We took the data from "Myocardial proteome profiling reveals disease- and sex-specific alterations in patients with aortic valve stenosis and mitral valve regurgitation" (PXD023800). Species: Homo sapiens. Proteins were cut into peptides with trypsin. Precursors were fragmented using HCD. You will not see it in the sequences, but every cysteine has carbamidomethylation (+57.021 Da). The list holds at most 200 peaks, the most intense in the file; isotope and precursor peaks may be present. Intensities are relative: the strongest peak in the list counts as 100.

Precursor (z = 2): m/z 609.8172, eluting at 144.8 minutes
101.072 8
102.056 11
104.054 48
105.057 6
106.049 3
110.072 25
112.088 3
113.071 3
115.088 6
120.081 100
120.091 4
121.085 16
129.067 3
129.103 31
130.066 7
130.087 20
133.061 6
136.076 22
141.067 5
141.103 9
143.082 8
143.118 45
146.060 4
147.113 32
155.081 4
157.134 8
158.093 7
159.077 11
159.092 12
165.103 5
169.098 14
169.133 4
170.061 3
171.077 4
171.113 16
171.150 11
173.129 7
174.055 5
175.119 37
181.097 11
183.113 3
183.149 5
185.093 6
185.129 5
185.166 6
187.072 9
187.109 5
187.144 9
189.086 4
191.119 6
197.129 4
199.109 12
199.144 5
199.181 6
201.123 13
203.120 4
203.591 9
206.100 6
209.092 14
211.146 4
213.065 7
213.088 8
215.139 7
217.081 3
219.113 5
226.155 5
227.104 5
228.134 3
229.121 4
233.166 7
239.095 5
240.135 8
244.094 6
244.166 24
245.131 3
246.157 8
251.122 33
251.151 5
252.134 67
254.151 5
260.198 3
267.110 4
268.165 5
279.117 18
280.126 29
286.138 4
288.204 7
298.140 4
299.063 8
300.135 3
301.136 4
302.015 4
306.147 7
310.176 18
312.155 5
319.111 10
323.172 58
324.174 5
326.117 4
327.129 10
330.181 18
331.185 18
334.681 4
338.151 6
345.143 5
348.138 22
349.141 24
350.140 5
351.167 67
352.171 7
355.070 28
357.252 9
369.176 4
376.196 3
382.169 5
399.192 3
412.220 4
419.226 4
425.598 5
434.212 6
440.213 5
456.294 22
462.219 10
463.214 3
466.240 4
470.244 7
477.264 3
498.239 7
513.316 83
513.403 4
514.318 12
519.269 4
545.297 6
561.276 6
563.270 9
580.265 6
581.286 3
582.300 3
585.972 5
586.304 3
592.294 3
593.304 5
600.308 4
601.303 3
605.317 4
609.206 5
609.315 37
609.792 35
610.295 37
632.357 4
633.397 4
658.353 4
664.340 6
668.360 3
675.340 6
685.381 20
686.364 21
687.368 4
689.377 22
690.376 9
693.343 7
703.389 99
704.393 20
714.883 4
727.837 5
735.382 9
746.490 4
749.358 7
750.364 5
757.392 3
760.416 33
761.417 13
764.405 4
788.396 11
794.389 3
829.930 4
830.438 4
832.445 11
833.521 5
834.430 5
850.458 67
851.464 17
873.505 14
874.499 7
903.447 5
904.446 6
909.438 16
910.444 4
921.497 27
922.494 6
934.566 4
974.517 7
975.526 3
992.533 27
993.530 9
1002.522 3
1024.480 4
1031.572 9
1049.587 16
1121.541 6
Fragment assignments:
* 175.119 = y1
* 246.157 = y2
* 456.294 = y4
* 513.316 = y5
* 703.389 = y6
* 850.458 = y7
* 921.497 = y8
* 992.533 = y9
* 545.297 = y10^2
* 227.104 = b2
* 298.140 = b3
* 369.176 = b4
* 158.093 = y1-NH3
* 686.364 = y6-NH3
* 209.092 = b2-H2O
* 280.126 = b3-H2O
* 351.167 = b4-H2O
* 498.239 = b5-H2O
* 102.056 = a1
* 199.109 = a2
* 601.303 = precursor-NH3^2
* 240.135 = int PAA
* 268.165 = int GPL
* 112.088 = imm R-NH3
* 120.081 = imm F
* 159.092 = imm W
* 121.085 = imm F iso1
* 352.171 = b4-H2O iso1
* 514.318 = y5 iso1
* 687.368 = y6-NH3 iso1
* 704.393 = y6 iso1
* 851.464 = y7 iso1
* 922.494 = y8 iso1
* 993.530 = y9 iso1
Sequence: EPAAFW(kyn)GPLAR
Match probability: 0.90
Competing matches: none
Precursor error: +0.4 ppm
Bond coverage: 9 of 10
Protein: Acetyl-coenzyme A synthetase 2-like, mitochondrial (ACSS1, Q9NUB1)
Observed mass: 1217.620 Da
Residues whose order the peaks leave open: P8-L9